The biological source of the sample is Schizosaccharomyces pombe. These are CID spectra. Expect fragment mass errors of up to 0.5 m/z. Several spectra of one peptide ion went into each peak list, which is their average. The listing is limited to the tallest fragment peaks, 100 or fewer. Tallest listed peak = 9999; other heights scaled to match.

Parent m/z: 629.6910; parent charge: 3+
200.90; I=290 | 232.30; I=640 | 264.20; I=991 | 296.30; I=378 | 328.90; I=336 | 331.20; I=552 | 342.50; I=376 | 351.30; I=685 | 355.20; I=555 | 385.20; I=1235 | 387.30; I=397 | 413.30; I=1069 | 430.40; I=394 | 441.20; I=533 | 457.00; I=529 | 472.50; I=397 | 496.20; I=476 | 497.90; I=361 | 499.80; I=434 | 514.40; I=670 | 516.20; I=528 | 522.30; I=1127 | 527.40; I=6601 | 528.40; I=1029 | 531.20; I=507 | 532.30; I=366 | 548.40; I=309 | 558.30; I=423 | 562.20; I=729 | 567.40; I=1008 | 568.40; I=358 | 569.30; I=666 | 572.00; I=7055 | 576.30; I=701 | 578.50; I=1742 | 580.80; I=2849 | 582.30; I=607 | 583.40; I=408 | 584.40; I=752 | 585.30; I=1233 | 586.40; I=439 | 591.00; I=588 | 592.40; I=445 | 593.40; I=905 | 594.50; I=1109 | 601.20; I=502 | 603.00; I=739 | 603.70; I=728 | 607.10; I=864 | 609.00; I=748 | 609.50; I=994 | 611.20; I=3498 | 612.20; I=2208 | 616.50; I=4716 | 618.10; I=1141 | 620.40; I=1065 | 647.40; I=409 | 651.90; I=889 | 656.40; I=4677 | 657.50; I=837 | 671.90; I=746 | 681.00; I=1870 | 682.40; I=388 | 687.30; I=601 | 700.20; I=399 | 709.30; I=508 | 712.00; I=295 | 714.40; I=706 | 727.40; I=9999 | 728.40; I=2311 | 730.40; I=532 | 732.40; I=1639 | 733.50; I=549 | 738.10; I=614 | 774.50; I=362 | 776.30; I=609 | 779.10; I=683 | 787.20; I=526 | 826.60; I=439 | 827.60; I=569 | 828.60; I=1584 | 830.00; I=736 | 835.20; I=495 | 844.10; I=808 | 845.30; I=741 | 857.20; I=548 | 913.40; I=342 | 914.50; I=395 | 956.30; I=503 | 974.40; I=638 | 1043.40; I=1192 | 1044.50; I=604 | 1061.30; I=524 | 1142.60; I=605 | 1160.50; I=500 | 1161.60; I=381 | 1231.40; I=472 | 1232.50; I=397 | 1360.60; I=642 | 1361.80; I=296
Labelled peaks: 264.20 is y5++ | 331.20 is y3+ | 385.20 is a4+ | 413.30 is b4+ | 430.40 is y4+ | 514.40 is b5+ | 527.40 is y5+ | 528.40 is y5+ isotope | 567.40 is b6-H2O+ | 568.40 is b6-H2O+ isotope | 572.00 is b11-H2O++ | 578.50 is y11++ | 580.80 is b11++ | 585.30 is b6+ | 586.40 is b6+ isotope | 616.50 is b12++ | 651.90 is y12++ | 656.40 is y6+ | 657.50 is y6+ isotope | 681.00 is b13++ | 714.40 is b7-H2O+ | 727.40 is y7+ | 728.40 is y7+ isotope | 732.40 is b7+ | 733.50 is b7+ isotope | 738.10 is y14++ | 826.60 is y8+ | 828.60 is b16++ | 844.10 is y16++
Rank 1: VTIVTAFLESVAEPVVGR
Reliability: almost certain
Modifications: none
Formula: C86H143N21O26
Theoretical neutral mass: 1886.0513 Da
Intensity explained: 56%
Cleavages seen: 12 of 17
From protein: Uridine kinase (urk1, O74427)
Taxon: Schizosaccharomyces pombe
Residues the ladder does not order: V1-T2, I3-V4, L8-S10, G17-R18